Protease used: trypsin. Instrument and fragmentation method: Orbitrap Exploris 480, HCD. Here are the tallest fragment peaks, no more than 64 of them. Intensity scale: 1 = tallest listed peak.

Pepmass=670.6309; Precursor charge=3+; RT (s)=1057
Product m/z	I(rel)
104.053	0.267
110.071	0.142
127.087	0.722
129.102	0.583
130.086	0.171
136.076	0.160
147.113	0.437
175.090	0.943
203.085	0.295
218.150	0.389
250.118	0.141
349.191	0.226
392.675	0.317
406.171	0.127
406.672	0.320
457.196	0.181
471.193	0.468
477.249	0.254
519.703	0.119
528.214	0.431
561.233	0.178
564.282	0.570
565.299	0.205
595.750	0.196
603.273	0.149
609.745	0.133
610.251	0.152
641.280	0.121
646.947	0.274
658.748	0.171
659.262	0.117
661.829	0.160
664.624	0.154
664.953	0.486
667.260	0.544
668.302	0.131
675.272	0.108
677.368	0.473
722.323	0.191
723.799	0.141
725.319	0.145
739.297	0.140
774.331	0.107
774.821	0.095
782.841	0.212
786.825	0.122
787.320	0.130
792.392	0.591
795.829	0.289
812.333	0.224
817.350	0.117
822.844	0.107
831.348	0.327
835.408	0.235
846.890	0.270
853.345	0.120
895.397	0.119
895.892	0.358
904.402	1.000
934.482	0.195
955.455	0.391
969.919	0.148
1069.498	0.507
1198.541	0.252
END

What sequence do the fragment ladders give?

With m/z 670.6309 and charge 3+, the precursor has a neutral mass of 2008.871 Da.

y series read C-terminus first; origin at water plus a proton (19.018):
y1 147.113: +128.095 = K
y2 218.150: +71.037 = A
y3 349.191: +131.041 = M
y? 477.249: +128.058 = a mass that would fit Q, or A + G
y? 564.282: +87.033 = S
y? 677.368: +113.086 = L/I
y? 792.392: +115.024 = D
y? 955.455: +163.063 = Y
y? 1069.498: +114.043 = N
y? 1198.541: +129.043 = E
MH+ - last y ion: 811.34 = unidentified residues

Reading from the N-terminal end, the b series starts at a proton (1.007):
b2 203.085: +202.078 = a mass that would fit A + M, or C + V, or D + S, or T + T
b? 561.233: +358.148 = unidentified residues
b? 675.272: +114.039 = N
b? 812.333: +137.061 = H

Result: [202.078 Da][358.148 Da]NHENYDLS[128.058 Da]MAK, incomplete where a mass is shown. L is written for L/I.

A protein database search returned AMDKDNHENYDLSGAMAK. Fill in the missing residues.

202.078 = AM (calculated 202.078)
358.148 = DKD (calculated 358.149)
128.058 = GA (calculated 128.059)
Its calculated mass is 2008.862 Da, and the precursor gives 2008.871.

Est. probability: 99%
Matched peaks: 904.402 is y16++, 175.090 is a2, 792.392 is y8, 129.102 is y1-H2O, 564.282 is y6, 667.260 is b11++, 1069.498 is y10, 664.953 is precursor-NH3+++, 677.368 is y7, 471.193 is b8++, 147.113 is y1, 528.214 is b9++, 955.455 is y9, 218.150 is y2, 895.892 is y16-NH3++, 831.348 is b15++, 406.672 is b7++, 203.085 is b2, 795.829 is b14++, 646.947 is y17+++, 846.890 is y15++, 104.053 is Imm-M, 477.249 is y5, 1198.541 is y11, 349.191 is y3, 812.333 is b7, 782.841 is y14++, 561.233 is b5, 658.748 is b11-NH3++, 130.086 is y1-NH3, 136.076 is Imm-Y, 664.624 is precursor-H2O+++, 610.251 is b10++ M+1, 603.273 is y16+++, 969.919 is y17++, 725.319 is y13++, 110.071 is Imm-H, 723.799 is b12++, 609.745 is b10++, 668.302 is y12++, 787.320 is b14-NH3++, 786.825 is b14-H2O++, 519.703 is b9-NH3++, 895.397 is y16-H2O++, 675.272 is b6, 774.331 is y14-NH3++